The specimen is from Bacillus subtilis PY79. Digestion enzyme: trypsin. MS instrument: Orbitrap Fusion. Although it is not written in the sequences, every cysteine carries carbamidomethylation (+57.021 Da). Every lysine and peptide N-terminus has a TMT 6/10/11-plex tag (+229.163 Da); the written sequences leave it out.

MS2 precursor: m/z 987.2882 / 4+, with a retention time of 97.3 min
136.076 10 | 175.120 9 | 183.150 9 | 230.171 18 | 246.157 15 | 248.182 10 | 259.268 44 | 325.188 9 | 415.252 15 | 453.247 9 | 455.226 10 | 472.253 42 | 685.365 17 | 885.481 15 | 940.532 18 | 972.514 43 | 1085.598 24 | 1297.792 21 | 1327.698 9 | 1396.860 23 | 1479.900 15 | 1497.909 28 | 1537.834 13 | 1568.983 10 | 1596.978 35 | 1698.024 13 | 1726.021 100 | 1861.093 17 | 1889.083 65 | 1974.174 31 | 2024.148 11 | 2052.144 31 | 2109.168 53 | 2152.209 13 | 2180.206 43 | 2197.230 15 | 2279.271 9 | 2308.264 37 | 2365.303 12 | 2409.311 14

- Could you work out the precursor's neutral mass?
  The m/z less the proton mass (1.00728), all multiplied by 4, is 3945.124 Da.

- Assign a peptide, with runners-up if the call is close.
  ANPSLLDKVTVEYYGAQTPLNQLSSINVPEAR
Estimated probability: 0.99

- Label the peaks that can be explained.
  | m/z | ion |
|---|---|
| 175.12 | y1 |
| 246.16 | y2 |
| 472.25 | y4 |
| 685.37 | y6 |
| 885.48 | y8 |
| 972.51 | y9 |
| 1085.60 | y10 |
| 1327.70 | y12 |
| 1537.83 | y14 |
| 415.25 | b2 |
| 940.53 | b7 |
| 1297.79 | b8 |
| 1396.86 | b9 |
| 1497.91 | b10 |
| 1596.98 | b11 |
| 1726.02 | b12 |
| 1889.08 | b13 |
| 2052.14 | b14 |
| 2109.17 | b15 |
| 2180.21 | b16 |
| 2308.26 | b17 |
| 2409.31 | b18 |
| 455.23 | y4-17 |
| 1479.90 | b10-18 |
| 1568.98 | a11 |
| 1698.02 | a12 |
| 1861.09 | a13 |
| 2024.15 | a14 |
| 2152.21 | a16 |
| 325.19 | internal PLN |
| 453.25 | internal PLNQ |
| 136.08 | Y immonium |
| 230.17 | cleaved tag |

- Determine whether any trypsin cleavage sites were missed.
  Cleavage was missed after K8, for a total of 1.

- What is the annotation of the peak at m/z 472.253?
  m/z 472.253 is identified as y4, representing the last 4 residues (PEAR), charge 1+.

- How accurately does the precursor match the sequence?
  The mass error is -0.4 ppm, as the calculated m/z is 987.2886.